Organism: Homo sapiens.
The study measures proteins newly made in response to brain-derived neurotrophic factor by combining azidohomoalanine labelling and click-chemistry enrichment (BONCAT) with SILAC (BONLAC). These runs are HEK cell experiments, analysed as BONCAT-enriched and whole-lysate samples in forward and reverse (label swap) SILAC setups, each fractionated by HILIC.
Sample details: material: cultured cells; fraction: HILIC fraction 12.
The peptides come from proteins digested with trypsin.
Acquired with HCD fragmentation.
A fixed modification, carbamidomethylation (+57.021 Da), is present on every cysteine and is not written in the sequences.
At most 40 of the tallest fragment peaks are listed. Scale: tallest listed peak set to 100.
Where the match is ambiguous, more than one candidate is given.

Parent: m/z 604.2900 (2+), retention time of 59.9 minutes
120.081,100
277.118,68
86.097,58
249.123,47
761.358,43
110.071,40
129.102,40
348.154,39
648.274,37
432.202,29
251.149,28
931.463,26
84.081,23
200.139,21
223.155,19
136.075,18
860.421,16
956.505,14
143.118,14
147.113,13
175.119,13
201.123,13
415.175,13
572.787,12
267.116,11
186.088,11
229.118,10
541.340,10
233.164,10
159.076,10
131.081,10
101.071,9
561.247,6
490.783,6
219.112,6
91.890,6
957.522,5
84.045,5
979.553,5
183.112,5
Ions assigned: y1+ 175.119; y3+ 432.202; y4+ 561.247; y5+ 648.274; y6+ 761.358; y7+ 860.421; y8+ 931.463; b2+ 277.118; b3+ 348.154; y3-NH3+ 415.175; a2+ 249.123; internal LS-H2O 183.112; internal LS 201.123; Imm-E-H2O 84.045; Imm-L/I 86.097; Imm-F 120.081
Plausible peptides:
1. FEAVLSEPCR	99%
Mods: only the fixed ones
Formula: C52H82N14O17S
Monoisotopic mass: 1206.5703 Da
Mass error: -4.0 ppm
Bonds covered: 7 of 9
Protein match: Midasin (MDN1, Q9NU22)
Species: Homo sapiens
Neutral mass: 1206.565 Da
Order taken from the database: F1-E2, P8-C9